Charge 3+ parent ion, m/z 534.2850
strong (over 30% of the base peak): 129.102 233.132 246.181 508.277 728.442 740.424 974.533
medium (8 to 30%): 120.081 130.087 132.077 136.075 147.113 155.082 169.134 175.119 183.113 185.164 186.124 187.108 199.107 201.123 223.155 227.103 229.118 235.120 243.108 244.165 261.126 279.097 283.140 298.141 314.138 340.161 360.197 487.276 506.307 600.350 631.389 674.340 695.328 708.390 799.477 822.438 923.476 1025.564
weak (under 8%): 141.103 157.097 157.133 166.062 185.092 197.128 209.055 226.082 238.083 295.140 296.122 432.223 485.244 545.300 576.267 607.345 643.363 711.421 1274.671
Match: M[Oxidation]LVESPEAPSQLRK
Est. probability: 0.99
Modified residues: oxidation on M1 | Precursor error: +2.6 ppm | Explained intensity: 36% | Cleavages seen: 7 of 13 | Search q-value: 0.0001 | Precursor neutral mass: 1599.833 Da | Order not fixed by the main ion series: M1-L2, E4-S5, P6-E7, S10-R13
Matched peaks:
y1: 147.113
y5: 631.389
y6: 728.442
y7: 799.477
y9: 1025.564
b2: 261.126
b3: 360.197
b5: 576.267
y1-H2O: 129.102
y1-NH3: 130.087
y6-NH3: 711.421
b2-CH4SO: 197.128
a2: 233.132
internal-PEA: 298.141

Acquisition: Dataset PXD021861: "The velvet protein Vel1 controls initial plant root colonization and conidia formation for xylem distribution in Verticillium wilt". Organism: Verticillium dahliae JR2. Sample details: strain: JR2; material: mycelium; medium: potato dextrose medium; time: 72 h growth; extract: GFP-Trap affinity pull-down. Digestion: trypsin. The mass spectrometer was Q Exactive HF. Fragment peaks have been charge-reduced to 1+ wherever their charge could be determined.